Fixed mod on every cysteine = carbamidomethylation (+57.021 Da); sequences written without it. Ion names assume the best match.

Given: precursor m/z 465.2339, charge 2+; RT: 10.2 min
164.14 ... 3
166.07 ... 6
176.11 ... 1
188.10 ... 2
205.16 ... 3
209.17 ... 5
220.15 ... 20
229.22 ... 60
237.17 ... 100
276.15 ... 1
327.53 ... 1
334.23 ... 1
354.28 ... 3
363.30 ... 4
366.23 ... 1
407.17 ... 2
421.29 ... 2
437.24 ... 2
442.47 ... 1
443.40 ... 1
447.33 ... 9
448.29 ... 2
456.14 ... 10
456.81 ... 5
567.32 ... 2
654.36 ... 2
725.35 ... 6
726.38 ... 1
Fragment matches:
456.14  parent-H2O++
725.35  b7
205.16  y1
188.10  y1-NH3
567.32  b5
276.15  y2
726.38  b7 13C
Leading candidate: TRHTASAW
Conf.: 0.80
Precursor neutral mass: 928.453 Da

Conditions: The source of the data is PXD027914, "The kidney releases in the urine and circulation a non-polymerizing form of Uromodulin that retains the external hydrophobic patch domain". Species of origin: Homo sapiens. The sample: method: Orbitrap Fusion Lumos, chymotrypsin digest, CID. Proteins were proteolysed with chymotrypsin. Peptide fragmentation: CID. The fragment scans are low resolution (about ±0.5 m/z).